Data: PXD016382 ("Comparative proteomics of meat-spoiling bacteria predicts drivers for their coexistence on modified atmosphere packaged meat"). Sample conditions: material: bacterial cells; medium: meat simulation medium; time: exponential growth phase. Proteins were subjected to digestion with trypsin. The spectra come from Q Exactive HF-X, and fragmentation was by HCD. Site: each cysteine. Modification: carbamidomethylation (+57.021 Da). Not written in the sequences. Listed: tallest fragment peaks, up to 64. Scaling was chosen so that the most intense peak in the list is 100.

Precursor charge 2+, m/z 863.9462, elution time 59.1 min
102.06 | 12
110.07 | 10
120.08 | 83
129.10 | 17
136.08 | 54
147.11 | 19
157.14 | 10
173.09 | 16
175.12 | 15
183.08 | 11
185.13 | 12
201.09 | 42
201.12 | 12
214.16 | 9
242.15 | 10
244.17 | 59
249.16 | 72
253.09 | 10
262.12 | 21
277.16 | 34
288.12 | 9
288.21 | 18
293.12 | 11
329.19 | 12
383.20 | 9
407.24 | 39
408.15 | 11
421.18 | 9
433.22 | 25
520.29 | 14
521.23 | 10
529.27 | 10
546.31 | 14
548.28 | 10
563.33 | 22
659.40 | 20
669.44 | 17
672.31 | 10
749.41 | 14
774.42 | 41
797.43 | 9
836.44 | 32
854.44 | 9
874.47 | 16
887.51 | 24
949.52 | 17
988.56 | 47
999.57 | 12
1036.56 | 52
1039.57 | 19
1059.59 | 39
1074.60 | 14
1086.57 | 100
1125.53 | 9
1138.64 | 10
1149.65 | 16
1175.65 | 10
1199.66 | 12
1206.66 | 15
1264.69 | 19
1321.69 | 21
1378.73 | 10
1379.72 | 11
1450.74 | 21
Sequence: LYEDFATIDLLSNGR - very high
Calculated monoisotopic mass: 1725.8574 Da | Share of listed intensity explained: 40% | Backbone bonds with an ion: 11 of 14 | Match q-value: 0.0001 | Observed mass: 1725.878 Da | Order not fixed by the main ion series: L1-Y2, S12-G14
Identified fragments:
102.06,imm(E)
120.08,imm(F)
136.08,imm(Y)
175.12,y1
249.16,a2
277.16,b2
408.15,internal-YED
433.22,y4
521.23,b4
546.31,y5
659.40,y6
774.42,y7
887.51,y8
988.56,y9
1059.59,y10
1206.66,y11
1321.69,y12
1450.74,y13
Likely interfering peptide: AESLQIPIWSEADLR, 2+, precursor 864.47. Ions: b2 201.09, b3 288.12, y2 288.21, b5 529.27, y9 1086.57, y10 1199.66